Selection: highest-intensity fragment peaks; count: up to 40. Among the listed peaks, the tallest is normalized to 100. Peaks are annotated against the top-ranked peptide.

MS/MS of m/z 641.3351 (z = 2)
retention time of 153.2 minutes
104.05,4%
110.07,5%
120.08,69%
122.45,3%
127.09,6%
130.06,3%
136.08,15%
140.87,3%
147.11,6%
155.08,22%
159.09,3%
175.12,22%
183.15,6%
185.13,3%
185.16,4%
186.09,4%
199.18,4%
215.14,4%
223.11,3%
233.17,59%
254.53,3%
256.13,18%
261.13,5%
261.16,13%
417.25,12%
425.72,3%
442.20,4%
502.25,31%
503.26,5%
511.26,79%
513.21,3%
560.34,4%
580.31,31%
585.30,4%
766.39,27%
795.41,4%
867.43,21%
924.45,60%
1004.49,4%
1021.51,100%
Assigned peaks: 120.08 is Imm-F | 127.09 is int PG-CO | 136.08 is Imm-Y | 155.08 is int PG | 159.09 is Imm-W | 175.12 is y1 | 233.17 is a2 | 256.13 is int PGT | 261.16 is b2 | 417.25 is y3 | 442.20 is int PGTW | 502.25 is y8-H2O++ | 511.26 is y8++ | 580.31 is y4 | 766.39 is y5 | 867.43 is y6 | 924.45 is y7 | 1004.49 is y8-NH3 | 1021.51 is y8
Candidates:
1. LFPGTWYLER - very strong, 99%
Molecular formula: C63H88N14O15 | Share of listed intensity explained: 88% | From protein: Hydroxymethylglutaryl-CoA synthase, mitochondrial (HMGCS2, P54868) | Protein's organism: Homo sapiens

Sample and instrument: Organism of origin: Homo sapiens. Sample conditions: method: Q Exactive, LC-MS/MS. Fragmented using HCD.